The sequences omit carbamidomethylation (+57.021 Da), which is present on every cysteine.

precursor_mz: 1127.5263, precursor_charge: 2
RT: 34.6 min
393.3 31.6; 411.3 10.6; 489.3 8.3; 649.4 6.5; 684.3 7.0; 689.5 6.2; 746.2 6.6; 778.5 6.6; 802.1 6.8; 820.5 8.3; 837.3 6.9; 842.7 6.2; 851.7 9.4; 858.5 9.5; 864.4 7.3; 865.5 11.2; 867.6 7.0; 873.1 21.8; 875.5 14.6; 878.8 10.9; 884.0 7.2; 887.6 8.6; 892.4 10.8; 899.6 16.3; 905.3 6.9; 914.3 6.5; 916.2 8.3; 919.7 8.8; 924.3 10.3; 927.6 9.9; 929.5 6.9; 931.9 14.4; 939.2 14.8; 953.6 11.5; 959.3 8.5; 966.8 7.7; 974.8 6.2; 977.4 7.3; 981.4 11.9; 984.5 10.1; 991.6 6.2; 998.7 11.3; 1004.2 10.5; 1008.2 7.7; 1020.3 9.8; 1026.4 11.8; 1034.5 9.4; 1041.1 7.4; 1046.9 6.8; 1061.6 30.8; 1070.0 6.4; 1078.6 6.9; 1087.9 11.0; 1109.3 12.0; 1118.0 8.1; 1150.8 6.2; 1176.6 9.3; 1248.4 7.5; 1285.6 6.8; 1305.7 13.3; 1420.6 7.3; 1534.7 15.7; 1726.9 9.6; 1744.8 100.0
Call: [Gln->pyro-Glu]-QVVTVPLNDEDGEGEAETGVGR
Posterior probability: 99%
Competing matches: none close
Modified residues: cyclisation to pyroglutamate on the N-terminus
Calculated monoisotopic mass: 2253.0397 Da
Mass error: -0.7 ppm
Share of listed intensity explained: 39%
Cleavages seen: 10 of 21
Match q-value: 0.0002
Measured neutral mass: 2253.038 Da
Stretches of unproven order: Q1-T4, P6-L7, G12-E13, G14-E15, A16-E17, T18-R22
Explained peaks:
393.3 → b4-H2O
411.3 → b4
489.3 → y5
689.5 → y7
858.5 → y9-NH3
873.1 → y17²⁺
875.5 → y9
1061.6 → y11
1078.6 → b10
1176.6 → y12
1305.7 → y13
1420.6 → y14
1534.7 → y15
1744.8 → y17

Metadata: Recorded for this sample: run type: fraction series; organism: Candidatus Nanohaloarchaeum antarcticus with Halorubrum lacusprofundi (enrichment co-culture); material: cells (whole cell protein extract); extract: SDS-PAGE gel slice, in-gel trypsin digest; fraction: gel slice 95-175 kDa. Enzymatic digestion was performed using trypsin. Instrument used: Orbitrap Fusion Lumos. Expect fragment mass errors of up to 0.5 m/z.